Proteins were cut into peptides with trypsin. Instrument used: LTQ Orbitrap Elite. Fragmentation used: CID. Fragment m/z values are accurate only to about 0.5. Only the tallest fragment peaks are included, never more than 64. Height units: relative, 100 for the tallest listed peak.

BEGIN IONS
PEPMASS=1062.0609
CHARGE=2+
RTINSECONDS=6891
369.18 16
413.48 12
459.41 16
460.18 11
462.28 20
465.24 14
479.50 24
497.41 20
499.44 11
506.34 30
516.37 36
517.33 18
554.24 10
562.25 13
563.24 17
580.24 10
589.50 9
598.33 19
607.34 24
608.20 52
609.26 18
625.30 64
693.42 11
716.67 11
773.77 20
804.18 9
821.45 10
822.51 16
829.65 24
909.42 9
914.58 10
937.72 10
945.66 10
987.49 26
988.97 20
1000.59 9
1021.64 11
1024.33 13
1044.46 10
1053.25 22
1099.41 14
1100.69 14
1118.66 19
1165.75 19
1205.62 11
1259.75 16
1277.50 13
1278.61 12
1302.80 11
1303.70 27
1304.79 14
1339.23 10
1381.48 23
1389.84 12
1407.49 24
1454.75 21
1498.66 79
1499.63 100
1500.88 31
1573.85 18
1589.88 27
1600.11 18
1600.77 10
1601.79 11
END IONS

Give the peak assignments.
459.41 is y4, 516.37 is y5, 716.67 is y7, 829.65 is y8, 987.49 is y10, 1100.69 is y11, 1302.80 is y13, 1498.66 is y15, 1600.11 is y16, 625.30 is b5, 821.45 is b7, 598.33 is y6-NH3, 369.18 is b3-H2O, 506.34 is b4-H2O, 607.34 is b5-H2O, 1118.66 is b10-H2O, 1205.62 is b11-H2O, 1389.84 is b13-H2O, 1589.88 is b15-H2O, 608.20 is b5-NH3 or y12++, 1053.25 is precursor-H2O++

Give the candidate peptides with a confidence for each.
EEQHTPVSDISALTVGQALK 0.99

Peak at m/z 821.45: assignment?
The ion b7 accounts for m/z 821.45: the first 7 residues (EEQHTPV), charge 1+.

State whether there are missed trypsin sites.
Count: 0.

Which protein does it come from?
RNA chaperone ProQ (proQ, Q8XCM4), residues 174 to 193.